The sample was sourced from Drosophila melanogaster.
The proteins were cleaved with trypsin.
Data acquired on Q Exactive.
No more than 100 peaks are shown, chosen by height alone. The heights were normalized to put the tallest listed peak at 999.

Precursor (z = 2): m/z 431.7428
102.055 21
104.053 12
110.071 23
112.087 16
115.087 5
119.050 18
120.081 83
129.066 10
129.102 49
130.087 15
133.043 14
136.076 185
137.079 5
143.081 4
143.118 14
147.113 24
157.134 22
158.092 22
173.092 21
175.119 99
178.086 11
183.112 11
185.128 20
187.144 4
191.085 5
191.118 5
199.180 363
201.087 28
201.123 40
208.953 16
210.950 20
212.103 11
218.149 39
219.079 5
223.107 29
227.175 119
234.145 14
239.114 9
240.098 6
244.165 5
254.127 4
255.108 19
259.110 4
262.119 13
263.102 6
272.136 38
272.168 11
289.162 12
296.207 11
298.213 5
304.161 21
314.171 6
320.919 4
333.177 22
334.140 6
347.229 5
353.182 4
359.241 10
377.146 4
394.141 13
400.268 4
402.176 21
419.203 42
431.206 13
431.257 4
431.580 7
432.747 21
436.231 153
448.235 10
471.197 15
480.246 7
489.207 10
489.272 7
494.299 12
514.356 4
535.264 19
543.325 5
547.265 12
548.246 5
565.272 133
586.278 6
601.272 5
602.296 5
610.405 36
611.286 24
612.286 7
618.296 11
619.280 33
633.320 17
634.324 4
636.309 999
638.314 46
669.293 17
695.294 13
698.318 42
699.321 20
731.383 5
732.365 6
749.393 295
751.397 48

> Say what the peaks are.
175.12: y1 | 289.16: y2 | 436.23: y3 | 565.27: y4 | 636.31: y5 | 749.39: y6 | 227.18: b2 | 298.21: b3 | 158.09: y1-NH3 | 272.14: y2-NH3 | 419.20: y3-NH3 | 547.27: y4-H2O | 548.25: y4-NH3 | 618.30: y5-H2O | 619.28: y5-NH3 | 731.38: y6-H2O | 732.37: y6-NH3 | 199.18: a2 | 157.13: internal LA-CO | 173.09: internal AE-CO | 185.13: internal LA | 201.09: internal AE | 262.12: internal FN | 314.17: internal LAE | 102.06: immonium E | 112.09: immonium R-NH3 | 120.08: immonium F

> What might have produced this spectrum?
ILAEFNR (0.99)
Further peaks fit a co-eluting peptide: YSMFDAK (2+, m/z 431.19): 147.11: y1 | 218.15: y2 | 333.18: y3 | 480.25: y4 | 611.29: y5 | 698.32: y6